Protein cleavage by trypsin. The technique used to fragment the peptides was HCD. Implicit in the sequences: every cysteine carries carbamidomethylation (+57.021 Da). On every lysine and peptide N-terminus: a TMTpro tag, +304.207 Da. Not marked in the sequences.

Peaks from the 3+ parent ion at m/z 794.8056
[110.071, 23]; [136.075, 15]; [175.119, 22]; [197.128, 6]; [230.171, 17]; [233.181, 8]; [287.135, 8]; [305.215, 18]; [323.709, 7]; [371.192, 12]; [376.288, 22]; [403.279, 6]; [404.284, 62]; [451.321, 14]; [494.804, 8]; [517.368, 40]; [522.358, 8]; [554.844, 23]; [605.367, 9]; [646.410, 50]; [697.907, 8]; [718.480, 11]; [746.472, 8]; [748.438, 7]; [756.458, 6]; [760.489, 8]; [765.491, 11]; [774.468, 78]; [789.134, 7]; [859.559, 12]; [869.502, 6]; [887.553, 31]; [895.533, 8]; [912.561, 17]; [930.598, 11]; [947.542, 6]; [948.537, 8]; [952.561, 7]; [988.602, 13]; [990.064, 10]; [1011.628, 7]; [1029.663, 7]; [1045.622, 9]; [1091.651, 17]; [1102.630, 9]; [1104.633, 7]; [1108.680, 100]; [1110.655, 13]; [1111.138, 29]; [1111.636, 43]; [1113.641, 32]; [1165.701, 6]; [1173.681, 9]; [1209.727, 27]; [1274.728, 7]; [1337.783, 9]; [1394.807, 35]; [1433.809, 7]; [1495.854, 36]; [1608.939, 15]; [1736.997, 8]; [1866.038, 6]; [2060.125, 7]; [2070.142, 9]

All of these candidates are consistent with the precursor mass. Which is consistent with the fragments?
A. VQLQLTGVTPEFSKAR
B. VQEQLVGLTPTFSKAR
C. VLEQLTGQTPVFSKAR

Final answer: C, VLEQLTGQTPVFSKAR. Matched b and y ions: 7 for A, 7 for B and 26 for C.

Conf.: high
Labelled peaks: 175.119 is y1, 765.491 is y4, 912.561 is y5, 1011.628 is y6, 1108.680 is y7, 554.844 is y7++, 1209.727 is y8, 605.367 is y8++, 1337.783 is y9, 1394.807 is y10, 697.907 is y10++, 1495.854 is y11, 748.438 is y11++, 1608.939 is y12, 1736.997 is y13, 1866.038 is y14, 990.064 is y15++, 404.284 is b1, 517.368 is b2, 646.410 is b3, 774.468 is b4, 887.553 is b5, 988.602 is b6, 1045.622 is b7, 1173.681 is b8, 1274.728 is b9, 895.533 is y5-NH3, 1091.651 is y7-NH3, 756.458 is b4-H2O, 376.288 is a1, 746.472 is a4, 859.559 is a5, 789.134 is precursor-NH3+++, 197.128 is internal PV, 287.135 is internal TGQ, 371.192 is internal LEQ, 305.215 is cleaved tag